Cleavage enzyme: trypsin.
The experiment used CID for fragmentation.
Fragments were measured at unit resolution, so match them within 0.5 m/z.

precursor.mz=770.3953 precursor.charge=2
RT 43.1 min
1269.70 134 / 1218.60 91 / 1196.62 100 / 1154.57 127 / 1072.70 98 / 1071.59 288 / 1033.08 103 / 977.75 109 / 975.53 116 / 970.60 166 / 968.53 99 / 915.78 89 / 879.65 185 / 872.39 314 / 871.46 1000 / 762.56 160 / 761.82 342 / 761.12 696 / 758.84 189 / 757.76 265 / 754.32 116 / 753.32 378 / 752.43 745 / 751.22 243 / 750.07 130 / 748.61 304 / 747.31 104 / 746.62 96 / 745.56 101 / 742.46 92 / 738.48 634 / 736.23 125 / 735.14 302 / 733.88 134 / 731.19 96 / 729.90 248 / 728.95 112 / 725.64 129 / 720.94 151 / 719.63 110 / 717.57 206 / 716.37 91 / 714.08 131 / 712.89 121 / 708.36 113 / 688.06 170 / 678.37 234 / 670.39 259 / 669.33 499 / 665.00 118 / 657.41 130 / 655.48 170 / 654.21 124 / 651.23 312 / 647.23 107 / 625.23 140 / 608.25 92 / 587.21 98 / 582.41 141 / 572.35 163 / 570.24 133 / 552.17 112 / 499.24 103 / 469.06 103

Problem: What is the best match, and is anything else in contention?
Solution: (ac)-AAHM(ox)TVPSDAQLIK, 0.99

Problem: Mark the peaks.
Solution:
| m/z | ion |
|---|---|
| 469.06 | b4 |
| 552.17 | b5-H2O |
| 570.24 | b5 |
| 572.35 | y5 |
| 651.23 | b6-H2O |
| 669.33 | b6 |
| 678.37 | y12++ |
| 714.08 | y13++ |
| 761.12 | prec-H2O++ |
| 871.46 | y8 |
| 872.39 | y8 M+1 |
| 968.53 | b9 |
| 970.60 | y9 |
| 1071.59 | y10 |
| 1072.70 | y10 M+1 |
| 1218.60 | y11 |